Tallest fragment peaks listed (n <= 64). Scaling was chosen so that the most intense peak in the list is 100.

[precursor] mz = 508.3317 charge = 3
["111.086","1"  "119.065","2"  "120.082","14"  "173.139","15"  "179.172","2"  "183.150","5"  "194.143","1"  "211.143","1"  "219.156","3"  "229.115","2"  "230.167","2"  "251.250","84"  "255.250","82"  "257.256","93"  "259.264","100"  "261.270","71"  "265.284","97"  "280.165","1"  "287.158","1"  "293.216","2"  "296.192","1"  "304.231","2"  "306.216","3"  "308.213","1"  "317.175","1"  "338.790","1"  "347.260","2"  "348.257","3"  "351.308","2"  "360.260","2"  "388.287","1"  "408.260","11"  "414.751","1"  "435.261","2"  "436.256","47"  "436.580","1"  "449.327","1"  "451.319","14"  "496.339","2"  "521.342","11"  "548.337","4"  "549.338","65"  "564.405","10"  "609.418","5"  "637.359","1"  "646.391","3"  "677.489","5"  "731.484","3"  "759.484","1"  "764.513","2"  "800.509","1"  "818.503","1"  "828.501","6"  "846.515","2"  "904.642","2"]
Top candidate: [TMTpro]-MLPLSLLK[TMTpro]
Certainty: 0.99
Other candidates: none in contention
Modified residues: a TMTpro tag on the N-terminus and a TMTpro tag on K8
Mass error: -5.3 ppm
Backbone bonds with an ion: 7 of 7
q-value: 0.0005
Protein: U6 snRNA-associated Sm-like protein LSm4 (Lsm4, A0A9J7KB42)
Protein positions: 52-59
Marked peaks: 408.26 (a1) | 436.26 (b1) | 451.32 (y1) | 521.34 (a2) | 549.34 (b2) | 564.41 (y2) | 646.39 (b3) | 677.49 (y3) | 731.48 (a4) | 759.48 (b4) | 764.51 (y4) | 828.50 (b5-H2O) | 846.52 (b5)

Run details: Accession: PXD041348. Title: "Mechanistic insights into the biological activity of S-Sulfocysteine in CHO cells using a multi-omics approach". Source organism: Cricetulus griseus. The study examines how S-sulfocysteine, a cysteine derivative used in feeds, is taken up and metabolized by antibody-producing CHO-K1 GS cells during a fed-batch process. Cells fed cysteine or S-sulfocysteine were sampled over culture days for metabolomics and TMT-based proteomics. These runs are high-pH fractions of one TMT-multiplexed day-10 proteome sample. Recorded for this sample: run type: fraction series; strain: CHO-K1 GS; material: cells; extract: tryptic peptides, high pH reversed-phase fraction; fraction: fraction 4. Proteins were subjected to digestion with trypsin. MS instrument: timsTOF Pro.